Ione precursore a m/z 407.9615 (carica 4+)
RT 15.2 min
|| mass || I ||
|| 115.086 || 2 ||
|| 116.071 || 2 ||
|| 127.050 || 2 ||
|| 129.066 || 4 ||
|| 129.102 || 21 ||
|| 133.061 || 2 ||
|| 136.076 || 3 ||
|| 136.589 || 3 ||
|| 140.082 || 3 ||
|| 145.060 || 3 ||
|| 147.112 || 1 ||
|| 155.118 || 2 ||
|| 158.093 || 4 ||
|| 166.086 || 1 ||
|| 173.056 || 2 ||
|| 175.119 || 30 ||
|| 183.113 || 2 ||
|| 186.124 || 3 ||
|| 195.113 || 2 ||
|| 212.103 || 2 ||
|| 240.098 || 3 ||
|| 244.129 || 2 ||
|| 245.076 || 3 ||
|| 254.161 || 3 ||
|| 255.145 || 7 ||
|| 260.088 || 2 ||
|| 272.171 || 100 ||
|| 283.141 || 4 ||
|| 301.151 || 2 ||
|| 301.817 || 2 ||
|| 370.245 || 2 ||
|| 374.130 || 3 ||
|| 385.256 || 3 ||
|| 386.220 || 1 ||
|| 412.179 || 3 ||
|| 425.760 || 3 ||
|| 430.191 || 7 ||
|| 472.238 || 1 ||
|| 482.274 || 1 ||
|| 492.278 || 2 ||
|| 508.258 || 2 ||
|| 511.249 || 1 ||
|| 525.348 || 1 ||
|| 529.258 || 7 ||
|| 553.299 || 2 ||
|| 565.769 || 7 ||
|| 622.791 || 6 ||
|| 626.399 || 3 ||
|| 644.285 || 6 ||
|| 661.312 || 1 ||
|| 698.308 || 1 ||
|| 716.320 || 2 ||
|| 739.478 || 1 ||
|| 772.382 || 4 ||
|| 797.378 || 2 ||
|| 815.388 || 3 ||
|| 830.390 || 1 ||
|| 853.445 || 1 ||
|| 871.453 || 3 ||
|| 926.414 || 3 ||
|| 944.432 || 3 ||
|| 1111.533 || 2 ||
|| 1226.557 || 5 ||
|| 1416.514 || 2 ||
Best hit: N(+0.98)GKEVDKVSGDNIPR
Confidence in the match: 0.99
Modified residues: deamidation on N1
Elemental formula: C67H113N21O26
Theoretical neutral mass: 1627.8166 Da
Error: +0.2 ppm
Explained intensity: 71%
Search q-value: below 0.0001
Protein: PITH domain-containing protein (SMACR_05952, A0A8S8ZSY9)
Location: 143-157
Organism: Sordaria macrospora
Residues the ladder does not order: N1-G2, S9-G10
Annotation:
* 136.589 = y2++
* 145.060 = a2+
* 158.093 = y1-NH3+
* 173.056 = b2+
* 175.119 = y1+
* 186.124 = GK internal
* 244.129 = DK internal
* 254.161 = y2-H2O+
* 255.145 = y2-NH3+
* 260.088 = SGD internal
* 272.171 = y2+
* 283.141 = b3-H2O+
* 301.151 = b3+
* 374.130 = SGDN internal
* 385.256 = y3+
* 412.179 = b4-H2O+
* 430.191 = b4+
* 472.238 = KEVD internal
* 482.274 = y4-NH3+
* 508.258 = b10++
* 511.249 = b5-H2O+
* 529.258 = b5+
* 565.769 = b11++
* 622.791 = b12++
* 644.285 = b6+
* 772.382 = b7+
* 853.445 = b8-H2O+
* 871.453 = b8+
* 1226.557 = b12-H2O+

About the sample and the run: In terms of species, the sample is from Sordaria macrospora. Protein digestion was performed with trypsin.